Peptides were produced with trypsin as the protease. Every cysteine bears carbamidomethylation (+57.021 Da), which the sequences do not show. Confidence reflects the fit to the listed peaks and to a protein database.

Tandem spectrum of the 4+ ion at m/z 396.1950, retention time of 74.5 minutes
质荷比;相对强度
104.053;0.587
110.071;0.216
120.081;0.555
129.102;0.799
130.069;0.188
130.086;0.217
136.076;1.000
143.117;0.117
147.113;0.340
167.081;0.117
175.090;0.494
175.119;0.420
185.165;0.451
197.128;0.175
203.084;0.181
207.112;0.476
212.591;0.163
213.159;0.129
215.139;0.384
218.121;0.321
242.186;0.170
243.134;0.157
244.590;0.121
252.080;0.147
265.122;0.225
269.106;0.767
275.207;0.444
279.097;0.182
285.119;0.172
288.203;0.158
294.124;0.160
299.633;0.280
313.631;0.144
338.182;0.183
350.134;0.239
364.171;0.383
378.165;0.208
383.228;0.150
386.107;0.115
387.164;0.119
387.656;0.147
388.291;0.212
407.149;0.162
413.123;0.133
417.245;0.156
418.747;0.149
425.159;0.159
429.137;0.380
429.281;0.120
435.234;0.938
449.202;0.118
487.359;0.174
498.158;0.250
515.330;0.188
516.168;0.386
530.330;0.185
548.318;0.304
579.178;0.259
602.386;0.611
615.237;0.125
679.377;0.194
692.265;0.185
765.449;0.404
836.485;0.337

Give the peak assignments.
147.113 [y1] | 275.207 [y2] | 388.291 [y3] | 487.359 [y4] | 602.386 [y5] | 765.449 [y6] | 383.228 [y6²⁺] | 836.485 [y7] | 418.747 [y7²⁺] | 269.106 [b2] | 429.137 [b3] | 516.168 [b4] | 615.237 [b5] | 129.102 [y1-H2O] | 130.086 [y1-NH3] | 498.158 [b4-H2O] | 350.134 [int. AYD] | 378.165 [int. YDV] | 449.202 [int. AYDV] | 104.053 [immonium M] | 110.071 [immonium H] | 136.076 [immonium Y]

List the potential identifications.
MHCSVMAYDVIKK 0.99

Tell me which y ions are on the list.
y1, y2, y3, y4, y5, y6 and y7.

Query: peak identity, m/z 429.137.
m/z 429.137 is labelled b3, which refers to the first 3 residues (MHC), charge 1+.

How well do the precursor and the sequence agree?
Since the calculated m/z is 396.1951, the error works out to -0.3 ppm.